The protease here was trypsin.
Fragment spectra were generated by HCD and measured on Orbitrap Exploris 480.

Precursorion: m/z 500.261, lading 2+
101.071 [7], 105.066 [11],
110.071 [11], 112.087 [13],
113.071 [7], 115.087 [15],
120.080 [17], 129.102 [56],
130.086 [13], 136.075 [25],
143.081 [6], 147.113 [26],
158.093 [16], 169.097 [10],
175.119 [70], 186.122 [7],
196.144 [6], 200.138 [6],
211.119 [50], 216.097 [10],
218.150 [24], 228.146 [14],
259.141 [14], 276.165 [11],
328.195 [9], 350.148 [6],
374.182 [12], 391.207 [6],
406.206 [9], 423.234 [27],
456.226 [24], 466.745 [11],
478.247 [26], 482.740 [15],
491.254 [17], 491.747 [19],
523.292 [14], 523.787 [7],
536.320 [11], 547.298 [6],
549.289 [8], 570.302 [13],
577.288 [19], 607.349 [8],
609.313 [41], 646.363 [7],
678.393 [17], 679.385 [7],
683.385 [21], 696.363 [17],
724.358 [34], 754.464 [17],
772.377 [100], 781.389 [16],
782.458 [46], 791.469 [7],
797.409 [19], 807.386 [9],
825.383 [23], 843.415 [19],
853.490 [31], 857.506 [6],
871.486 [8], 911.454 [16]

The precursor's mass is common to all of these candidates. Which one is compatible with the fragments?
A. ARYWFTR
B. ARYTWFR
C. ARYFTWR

ARYWFTR, listed as A.

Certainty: 99%
What each peak is: {"R-17 immonium": 112.087, "F immonium": 120.080, "Y immonium": 136.075, "y1-17": 158.093, "y1": 175.119, "b2-17": 211.119, "b2": 228.146, "y2-17": 259.141, "y2": 276.165, "internal YW": 350.148, "b3-17": 374.182, "b3": 391.207, "y3-17": 406.206, "y3": 423.234, "y6-17^2": 456.226, "prec-18^2": 491.254, "prec-17^2": 491.747, "a4": 549.289, "b4": 577.288, "y4": 609.313, "a5": 696.363, "b5": 724.358, "y5": 772.377, "b6-18": 807.386, "y6-17": 911.454}